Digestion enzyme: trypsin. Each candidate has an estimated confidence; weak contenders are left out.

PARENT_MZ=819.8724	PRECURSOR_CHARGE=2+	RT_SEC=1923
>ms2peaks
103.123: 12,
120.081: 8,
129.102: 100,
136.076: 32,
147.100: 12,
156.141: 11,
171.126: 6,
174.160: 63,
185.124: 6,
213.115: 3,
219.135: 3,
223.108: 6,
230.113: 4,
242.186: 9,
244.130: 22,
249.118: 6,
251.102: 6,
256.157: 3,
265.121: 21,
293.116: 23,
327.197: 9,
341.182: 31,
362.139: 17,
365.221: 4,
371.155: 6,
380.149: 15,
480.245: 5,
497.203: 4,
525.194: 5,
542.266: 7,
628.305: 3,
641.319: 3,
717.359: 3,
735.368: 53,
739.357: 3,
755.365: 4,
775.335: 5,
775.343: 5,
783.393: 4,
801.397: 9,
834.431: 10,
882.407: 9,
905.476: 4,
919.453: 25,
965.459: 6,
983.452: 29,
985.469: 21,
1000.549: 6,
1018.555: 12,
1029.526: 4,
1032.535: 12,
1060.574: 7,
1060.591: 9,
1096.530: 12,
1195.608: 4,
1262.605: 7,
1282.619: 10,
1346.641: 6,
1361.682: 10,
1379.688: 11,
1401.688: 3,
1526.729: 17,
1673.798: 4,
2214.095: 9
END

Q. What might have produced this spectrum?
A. YESYITM(ox)PSADFAK
Assignment confidence: very strong, 99%
Other possibilities: none in contention

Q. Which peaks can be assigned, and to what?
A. 120.081 [Imm-F], 129.102 [y1-H2O], 136.076 [Imm-Y], 265.121 [a2], 293.116 [b2], 362.139 [b3-H2O], 365.221 [y3], 371.155 [int PSAD], 380.149 [b3], 480.245 [y4], 525.194 [b4-H2O], 717.359 [y7-H2O], 735.368 [y7], 882.407 [y8], 919.453 [y9-CH4SO], 983.452 [y9], 1032.535 [y10-CH4SO], 1096.530 [y10], 1195.608 [y11-CH4SO], 1346.641 [y12]

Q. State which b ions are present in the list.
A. b2 and b3.

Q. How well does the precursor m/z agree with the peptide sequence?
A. Using the theoretical m/z of 819.8714, one obtains an error of +1.2 ppm.

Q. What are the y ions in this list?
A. y3, y4, y7, y8, y9, y10 and y12.